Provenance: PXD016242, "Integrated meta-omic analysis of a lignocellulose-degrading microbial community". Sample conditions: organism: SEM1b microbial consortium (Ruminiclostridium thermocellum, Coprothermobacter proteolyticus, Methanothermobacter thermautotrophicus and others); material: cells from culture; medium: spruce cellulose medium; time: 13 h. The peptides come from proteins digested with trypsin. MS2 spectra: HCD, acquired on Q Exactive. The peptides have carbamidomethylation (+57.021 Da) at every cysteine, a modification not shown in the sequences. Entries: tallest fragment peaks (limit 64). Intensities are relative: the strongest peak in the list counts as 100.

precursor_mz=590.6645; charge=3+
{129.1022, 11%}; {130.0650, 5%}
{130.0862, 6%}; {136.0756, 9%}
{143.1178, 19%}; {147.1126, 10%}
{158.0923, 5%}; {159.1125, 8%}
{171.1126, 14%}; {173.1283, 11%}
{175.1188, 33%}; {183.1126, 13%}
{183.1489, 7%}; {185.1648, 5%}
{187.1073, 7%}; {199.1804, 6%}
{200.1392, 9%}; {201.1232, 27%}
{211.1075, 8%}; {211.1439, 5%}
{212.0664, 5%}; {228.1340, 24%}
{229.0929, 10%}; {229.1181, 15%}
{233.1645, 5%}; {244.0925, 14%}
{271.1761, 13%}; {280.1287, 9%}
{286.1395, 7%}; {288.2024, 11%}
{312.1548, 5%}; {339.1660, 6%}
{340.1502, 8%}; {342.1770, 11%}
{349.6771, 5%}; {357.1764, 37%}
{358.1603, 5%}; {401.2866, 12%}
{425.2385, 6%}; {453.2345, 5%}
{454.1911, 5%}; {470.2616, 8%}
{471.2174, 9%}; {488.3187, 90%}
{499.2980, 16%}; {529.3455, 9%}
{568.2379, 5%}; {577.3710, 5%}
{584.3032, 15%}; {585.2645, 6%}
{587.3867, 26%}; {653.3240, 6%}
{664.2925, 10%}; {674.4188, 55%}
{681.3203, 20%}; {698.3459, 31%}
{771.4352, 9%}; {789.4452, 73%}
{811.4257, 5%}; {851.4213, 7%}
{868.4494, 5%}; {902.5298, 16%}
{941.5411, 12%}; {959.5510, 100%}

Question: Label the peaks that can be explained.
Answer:
- y9, 959.5510
- y4, 488.3187
- y7, 789.4452
- y6, 674.4188
- b3, 357.1764
- y1, 175.1188
- b6, 698.3459
- int SI, 201.1232
- y5, 587.3867
- b2, 228.1340
- b6-17, 681.3203
- int IG-28, 143.1178
- y8, 902.5298
- b5, 584.3032
- int LD, 229.1181
- int IG, 171.1126
- int NE, 244.0925
- int SI-18, 183.1126
- y2-17, 271.1761
- y3, 401.2866
- y9-18, 941.5411
- y2, 288.2024
- int LNN, 342.1770
- int SI-28, 173.1283
- int NN, 229.0929
- a2, 200.1392
- int NELN, 471.2174
- y7-18, 771.4352
- b3-17, 340.1502
- b4, 470.2616
- int SV-28, 159.1125
- b2-17, 211.1075
- int GLD, 286.1395
- int SV, 187.1073
- b8-17, 851.4213
- b3-18, 339.1660
- y1-17, 158.0923
- b8, 868.4494
- b7, 811.4257
- b4-17, 453.2345

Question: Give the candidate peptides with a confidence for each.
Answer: INELNNIGLDSVSILR (confident)